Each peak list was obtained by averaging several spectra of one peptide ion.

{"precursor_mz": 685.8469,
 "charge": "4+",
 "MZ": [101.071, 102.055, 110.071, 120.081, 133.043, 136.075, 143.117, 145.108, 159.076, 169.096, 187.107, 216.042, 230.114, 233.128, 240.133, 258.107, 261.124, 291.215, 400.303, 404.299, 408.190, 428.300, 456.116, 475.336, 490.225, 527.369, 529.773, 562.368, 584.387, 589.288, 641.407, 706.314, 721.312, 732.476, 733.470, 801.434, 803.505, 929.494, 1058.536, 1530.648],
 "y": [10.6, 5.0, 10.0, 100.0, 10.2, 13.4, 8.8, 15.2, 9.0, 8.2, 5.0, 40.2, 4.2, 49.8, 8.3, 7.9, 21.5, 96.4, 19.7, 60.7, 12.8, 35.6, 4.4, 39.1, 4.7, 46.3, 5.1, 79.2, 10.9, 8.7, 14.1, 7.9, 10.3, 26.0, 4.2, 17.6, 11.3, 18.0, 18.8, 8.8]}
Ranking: {"(itraq4)-IGIVGGC(cam)QEYT(ph)GAPYFAGISALK(itraq4)": 0.40, "(itraq4)-IGIVGGC(cam)QEY(ph)TGAPYFAGISALK(itraq4)": 0.30, "(itraq4)-IGIVGGC(cam)QEYTGAPY(ph)FAGISALK(itraq4)": 0.25}
These differ only in where the modification sits.
Protein's organism: Mus musculus
Peak assignments for the first candidate: Q immonium = 101.07, E immonium = 102.06, F immonium = 120.08, C(cam) immonium = 133.04, Y immonium = 136.08, tag ion = 145.11, SA internal = 159.08, AP internal = 169.10, QE-28 internal = 230.11, PY-28 internal = 233.13, QE internal = 258.11, PY internal = 261.12, y1 = 291.22, a3 = 400.30, y2 = 404.30, PYF internal = 408.19, b3 = 428.30, y3 = 475.34, b4 = 527.37, y4 = 562.37, b5 = 584.39, b6 = 641.41, y6 = 732.48, y6 M+1 = 733.47, b7 = 801.43, y7 = 803.51, b8 = 929.49, b9 = 1058.54, b13 = 1530.65

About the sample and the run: Organism of origin: Mus musculus. Fragmentation: HCD.